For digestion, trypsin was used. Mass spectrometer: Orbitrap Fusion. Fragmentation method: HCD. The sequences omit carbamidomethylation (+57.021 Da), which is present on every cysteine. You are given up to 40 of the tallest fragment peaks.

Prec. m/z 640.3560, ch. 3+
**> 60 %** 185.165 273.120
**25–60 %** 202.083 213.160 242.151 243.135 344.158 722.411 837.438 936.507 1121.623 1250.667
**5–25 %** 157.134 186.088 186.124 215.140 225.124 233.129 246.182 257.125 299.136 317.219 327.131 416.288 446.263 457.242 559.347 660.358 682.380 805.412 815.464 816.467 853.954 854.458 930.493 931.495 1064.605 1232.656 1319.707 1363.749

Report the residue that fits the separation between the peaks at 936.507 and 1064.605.
For a gap of 128.098, the match is lysine (K), with residue mass 128.095.

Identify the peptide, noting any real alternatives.
VLSNAAIEGKVDYLEGLK
Est. probability: 0.99

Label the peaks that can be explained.
185.165,a2
186.088,NA internal
186.124,GK internal
202.083,SN internal
213.160,b2
215.140,IE-CO internal
225.124,IE-H2O internal
243.135,IE internal
257.125,NAA internal
273.120,SNA internal
317.219,y3
344.158,SNAA internal
446.263,y4
559.347,y5
682.380,y12²⁺
722.411,y6
837.438,y7
853.954,y16²⁺
854.458,y16²⁺ isotope
936.507,y8
1064.605,y9
1121.623,y10
1232.656,y11-H2O
1250.667,y11
1363.749,y12

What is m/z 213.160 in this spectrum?
For m/z 213.160, the assignment is b2: the first 2 residues (VL), charge 1+.

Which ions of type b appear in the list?
b2.

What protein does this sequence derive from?
DNA-directed RNA polymerase subunit beta' (rpoC, Q8RHI7), residues 1268 to 1285.

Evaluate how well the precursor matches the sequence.
m/z (calc) = 640.3543; error = +2.6 ppm.